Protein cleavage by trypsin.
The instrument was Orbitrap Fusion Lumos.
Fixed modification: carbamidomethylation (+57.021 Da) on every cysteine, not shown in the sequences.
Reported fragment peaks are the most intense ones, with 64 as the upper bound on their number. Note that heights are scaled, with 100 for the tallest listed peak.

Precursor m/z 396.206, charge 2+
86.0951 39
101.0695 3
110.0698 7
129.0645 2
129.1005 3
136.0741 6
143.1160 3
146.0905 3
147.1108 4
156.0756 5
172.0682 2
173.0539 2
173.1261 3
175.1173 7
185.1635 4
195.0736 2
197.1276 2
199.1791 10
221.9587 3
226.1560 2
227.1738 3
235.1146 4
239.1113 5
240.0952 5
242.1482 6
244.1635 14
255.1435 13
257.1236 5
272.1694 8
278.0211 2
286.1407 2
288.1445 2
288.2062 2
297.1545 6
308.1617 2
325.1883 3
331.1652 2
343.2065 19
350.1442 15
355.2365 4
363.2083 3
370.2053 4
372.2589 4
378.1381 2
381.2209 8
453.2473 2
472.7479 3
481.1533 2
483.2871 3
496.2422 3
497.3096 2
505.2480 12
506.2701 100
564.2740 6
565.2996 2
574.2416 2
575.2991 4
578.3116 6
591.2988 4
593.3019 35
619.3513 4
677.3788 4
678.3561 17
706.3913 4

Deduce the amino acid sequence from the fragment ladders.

Converting the precursor at m/z 396.206 (2+) to neutral mass gives 790.397 Da.

The y series goes from the C-terminus, and its starting value is water plus a proton (19.018):
y1 175.1173: +156.0995 = R
y2 272.1694: +97.0521 = P
y3 343.2065: +71.0371 = A
y4 506.2701: +163.0636 = Y
y5 619.3513: +113.0812 = L/I
Last y ion to whole peptide (MH+): 172.05 = a gap that may be D + G (this step gives no order)

b ions, from the N-terminus, starting at a proton (1.007):
b2 173.0539: +172.0466 = a gap that may be D + G (this step gives no order)
b3 286.1407: +113.0868 = L/I

Together the steps give (172.0466 Da)LYAPR, with each open stretch written as its mass. Each L may be isoleucine.

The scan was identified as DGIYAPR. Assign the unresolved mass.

The gap of 172.0466 is DG, calculated 172.048.
Its calculated mass is 790.397 Da, and the precursor gives 790.397.

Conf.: firm
Ion assignments:
Imm-L/I 86.0951
Imm-Y 136.0741
b2 173.0539
y1 175.1173
y2-NH3 255.1435
y2 272.1694
b3 286.1407
y3 343.2065
y4 506.2701
y5 619.3513